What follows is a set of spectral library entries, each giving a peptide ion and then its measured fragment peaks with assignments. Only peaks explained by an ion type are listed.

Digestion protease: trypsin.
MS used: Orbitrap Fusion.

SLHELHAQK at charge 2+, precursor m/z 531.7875
129.1022;21 y1-H2O,
130.0860;12 y1-NH3,
147.1126;21 y1,
173.1283;61 a2,
200.1023;8 int(AQ),
201.1233;6 b2,
239.1135;5 int(HE-CO),
249.0982;4 int(HE-H2O),
251.1500;8 int(LH),
257.1604;10 y2-H2O,
258.1442;19 y2-NH3,
267.1086;14 int(HE),
275.1711;5 y2,
320.1707;15 b3-H2O,
322.1867;5 int(LHA),
338.1820;21 b3,
346.2076;19 y3,
359.1861;13 b6^2,
362.1830;7 int(LHE-H2O),
380.1924;15 int(LHE),
394.7054;10 b7^2,
422.7250;13 y7-H2O^2,
423.2167;5 y7-NH3^2,
431.7293;100 y7^2,
451.2298;6 int(ELHA),
458.7349;10 b8^2,
467.2224;18 b4,
483.2668;19 y4,
517.2504;4 int(HELH),
522.7841;9 p-H2O^2,
580.3099;12 b5,
596.3505;23 y5,
707.3892;5 y6-H2O,
717.3647;14 b6,
725.3942;38 y6,
788.4016;11 b7,
844.4406;6 y7-H2O,
862.4529;31 y7,
916.4650;6 b8
Match confidence: very strong

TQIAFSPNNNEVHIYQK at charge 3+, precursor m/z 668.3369
120.0807;14 imm F,
129.1022;6 y1-H2O,
130.0862;4 y1-NH3,
136.0755;3 imm Y,
147.1127;7 y1,
157.0968;2 int(SP-CO),
157.1333;5 int(IA-CO),
185.0920;3 int(SP),
185.1285;10 int(IA),
191.1178;8 int(AF-CO),
202.1184;6 a2,
207.1126;4 int(FS-CO),
212.1029;14 b2-H2O,
219.1127;7 int(AF),
230.1133;100 b2,
235.1075;7 int(FS),
257.1607;5 y2-H2O,
258.1446;9 y2-NH3,
275.1711;8 y2,
292.1288;6 int(YQ),
306.1442;5 int(AFS),
326.1458;4 int(PNN),
326.1709;2 b3-NH3,
332.1960;5 int(IAF),
343.1971;16 b3,
414.2364;4 b4,
438.2345;30 y3,
551.3184;12 y4,
569.2303;4 int(PNNNE),
629.8114;5 y10^2,
678.3387;42 y11^2,
688.3778;20 y5,
712.8508;2 y12-H2O^2,
713.3432;8 y12-NH3^2,
721.8547;15 y12^2,
787.4455;9 y6,
795.3908;3 y13^2,
822.3967;2 y14-NH3^2,
830.9050;2 y14^2,
916.4889;5 y7,
1030.5320;5 y8,
1144.5740;7 y9,
1258.6188;4 y10,
1338.6515;3 y11-NH3,
1355.6708;13 y11,
1442.7024;3 y12
Match confidence: very strong

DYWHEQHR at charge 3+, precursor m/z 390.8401
136.0755;70 imm Y,
158.0922;5 y1-NH3,
159.0914;53 imm W,
175.1187;57 y1,
239.1134;9 int(HE-CO),
249.0976;8 int(HE-H2O),
251.1022;100 a2,
267.1082;13 int(HE),
295.1502;5 y2-NH3,
312.1778;16 y2,
324.1447;23 int(WH),
353.6720;71 y5^2,
377.1562;8 int(HEQ-H2O),
395.1661;7 int(HEQ),
423.2086;6 y3-NH3,
438.1983;35 y6-NH3^2,
440.2356;36 y3,
446.7107;11 y6^2,
453.1867;5 int(WHE),
551.2673;6 y4-H2O,
552.2518;8 y4-NH3,
569.2784;82 y4,
689.3120;5 y5-NH3,
706.3376;37 y5
Match confidence: very strong

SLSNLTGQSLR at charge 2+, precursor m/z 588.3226
158.0923;2 y1-NH3,
173.1283;100 a2,
174.0868;2 int(SN-CO),
175.1188;23 y1,
183.1128;1 b2-H2O,
200.1391;4 int(NL-CO),
201.1232;27 b2,
202.0820;19 int(SN),
215.1394;2 int(LT),
216.0975;1 int(QS),
228.1340;1 int(NL),
270.1442;10 b3-H2O,
271.1764;1 y2-NH3,
287.1350;2 int(TGQ),
288.1552;2 b3,
288.2028;4 y2,
297.1550;2 int(LSN-H2O),
315.1661;6 int(LSN),
329.1820;1 int(NLT),
358.2077;4 y3-NH3,
375.2350;6 y3,
384.1883;6 b4-H2O,
385.1720;1 b4-NH3,
402.1966;1 b4,
486.2670;2 y4-NH3,
503.2935;5 y4,
515.2825;4 b5,
543.2878;4 y5-NH3,
560.3143;45 y5,
643.3552;3 y6-H2O,
644.3361;4 y6-NH3,
661.3616;96 y6,
757.4225;2 y7-NH3,
774.4450;36 y7,
871.4626;2 y8-NH3,
888.4891;24 y8,
957.5128;7 y9-H2O,
958.4891;12 y9-NH3,
975.5201;62 y9
Match confidence: very strong

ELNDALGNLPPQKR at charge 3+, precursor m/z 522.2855
172.0710;9 int(GN),
175.1188;17 y1,
215.1389;40 a2,
225.1229;10 b2-H2O,
230.0764;12 int(ND),
243.1337;5 b2,
285.1553;13 int(LGN),
301.1137;17 int(NDA),
313.1927;34 y5^2,
339.1658;13 b3-H2O,
451.2660;5 int(PPQK),
454.1930;15 b4-H2O,
455.2670;28 y8^2,
511.8082;22 y9^2,
525.2300;6 b5-H2O,
528.3264;22 y4,
547.3275;13 y10^2,
604.8408;11 y11^2,
625.3781;100 y5,
661.8622;10 y12^2,
662.3690;14 y12^2 13C,
738.4616;11 y6,
852.5066;5 y7,
892.4961;7 y8-NH3,
909.5247;26 y8,
1022.6144;5 y9
Match confidence: very strong